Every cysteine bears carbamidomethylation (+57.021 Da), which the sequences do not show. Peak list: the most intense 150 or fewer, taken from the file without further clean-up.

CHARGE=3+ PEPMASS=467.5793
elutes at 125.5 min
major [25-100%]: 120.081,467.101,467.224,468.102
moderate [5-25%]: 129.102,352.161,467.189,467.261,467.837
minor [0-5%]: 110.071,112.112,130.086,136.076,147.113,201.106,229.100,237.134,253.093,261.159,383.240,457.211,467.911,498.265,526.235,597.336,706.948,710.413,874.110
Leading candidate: PMLDSFLVDHVK
Match probability: 99%
Not ruled out: none found
Modified residues: none
Calculated mass: 1399.7170 Da
Intensity explained: 31%
Backbone bonds with an ion: 7 of 11
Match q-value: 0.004
From protein: S-ribosylhomocysteine lyase (luxS, B9L8B0)
Position in protein: 2-13
Observed mass: 1399.716 Da
Peak annotations: Imm-F = 120.081 | internal VDH = 352.161 | y1-H2O = 129.102 | internal FL = 261.159 | b4 = 457.211 | y1 = 147.113 | y6 = 710.413 | y5 = 597.336 | a2 = 201.106 | b2 = 229.100 | y3 = 383.240 | b5-H2O = 526.235 | internal DH = 253.093 | Imm-H = 110.071 | y4 = 498.265 | y1-NH3 = 130.086 | internal HV = 237.134

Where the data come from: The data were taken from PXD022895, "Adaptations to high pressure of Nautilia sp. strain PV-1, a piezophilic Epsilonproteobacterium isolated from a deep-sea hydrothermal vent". Sample species: Nautilia sp. PV-1. Conditions of this sample: strain: PV-1; material: cells; genome: NZ_CP026530. Proteolysis was carried out with trypsin. What were the spectra measured on? Q Exactive HF.